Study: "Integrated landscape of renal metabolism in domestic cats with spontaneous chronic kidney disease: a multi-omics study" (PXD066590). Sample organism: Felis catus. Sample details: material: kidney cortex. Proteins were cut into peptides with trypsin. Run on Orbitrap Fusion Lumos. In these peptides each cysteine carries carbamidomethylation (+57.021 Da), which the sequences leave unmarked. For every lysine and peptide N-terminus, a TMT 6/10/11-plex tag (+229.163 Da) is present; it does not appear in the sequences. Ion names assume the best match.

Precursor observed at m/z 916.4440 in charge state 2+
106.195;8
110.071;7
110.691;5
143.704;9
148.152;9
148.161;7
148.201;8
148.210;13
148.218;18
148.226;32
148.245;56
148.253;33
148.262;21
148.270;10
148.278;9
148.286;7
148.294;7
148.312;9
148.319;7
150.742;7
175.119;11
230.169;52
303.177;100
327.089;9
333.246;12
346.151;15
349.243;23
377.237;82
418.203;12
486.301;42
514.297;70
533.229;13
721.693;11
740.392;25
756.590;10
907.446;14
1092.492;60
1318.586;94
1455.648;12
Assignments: 175.119 (y1); 303.177 (y2); 418.203 (y3); 533.229 (y4); 1092.492 (y9); 1318.586 (y11); 1455.648 (y12); 377.237 (b1); 514.297 (b2); 740.392 (b4); 349.243 (a1); 486.301 (a2); 110.071 (immonium H); 230.169 (intact tag)
Best match: FHPEPYGLEDDQR
Confidence: high, 99%
Elemental formula: C79[13C]4H119N20[15N]O26 | Precursor error: -0.3 ppm | Intensity explained: 64% | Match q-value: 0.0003 | Source protein: Catenin delta 1 (CTNND1, A0ABI8A0H2) | Position in protein: 275-287 | Taxon: Felis catus | Neutral mass: 1830.873 Da | Residues the ladder does not order: P3-E4, P5-E9